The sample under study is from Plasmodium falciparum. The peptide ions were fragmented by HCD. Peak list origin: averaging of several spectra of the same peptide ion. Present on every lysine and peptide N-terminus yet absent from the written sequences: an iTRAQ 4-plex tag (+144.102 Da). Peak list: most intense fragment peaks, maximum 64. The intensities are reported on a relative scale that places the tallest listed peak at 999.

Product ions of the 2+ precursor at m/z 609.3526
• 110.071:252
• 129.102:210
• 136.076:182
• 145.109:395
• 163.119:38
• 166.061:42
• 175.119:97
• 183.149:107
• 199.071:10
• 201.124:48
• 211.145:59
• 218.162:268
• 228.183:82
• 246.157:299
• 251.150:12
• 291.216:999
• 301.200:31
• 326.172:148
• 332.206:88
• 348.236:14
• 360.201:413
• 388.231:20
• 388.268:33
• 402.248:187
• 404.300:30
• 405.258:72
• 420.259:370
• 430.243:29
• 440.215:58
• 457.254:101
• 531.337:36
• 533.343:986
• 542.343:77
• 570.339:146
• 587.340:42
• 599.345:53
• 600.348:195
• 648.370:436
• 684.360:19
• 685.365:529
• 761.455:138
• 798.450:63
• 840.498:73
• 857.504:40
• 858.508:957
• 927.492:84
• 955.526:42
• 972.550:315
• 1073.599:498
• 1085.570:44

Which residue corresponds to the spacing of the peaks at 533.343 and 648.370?
Observed difference: 115.027. Matching residue: aspartate (D). Residue mass: 115.027.

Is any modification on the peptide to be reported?
No, none.

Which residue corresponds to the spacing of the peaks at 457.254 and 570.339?
With a residue mass of 113.084, leucine or isoleucine (L/I) matches the gap of 113.085.

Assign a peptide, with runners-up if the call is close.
{"TNPLDLEK": "high, 99%"}

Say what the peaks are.
291.216  y1
533.343  y3
858.508  y6
685.365  b5
648.370  y4
360.201  b2
145.109  intact tag
420.259  y2
972.550  y7
246.157  b1
218.162  a1
600.348  parent-H2O(2+)
402.248  y2-H2O
326.172  PLD internal
570.339  b4
761.455  y5
183.149  PL-CO internal
457.254  b3
332.206  a2
927.492  b7
542.343  a4
840.498  y6-H2O
798.450  b6
211.145  PL internal
440.215  NPLD internal
955.526  y7-NH3

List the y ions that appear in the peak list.
y1, y2, y3, y4, y5, y6 and y7.

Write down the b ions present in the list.
b1, b2, b3, b4, b5, b6 and b7.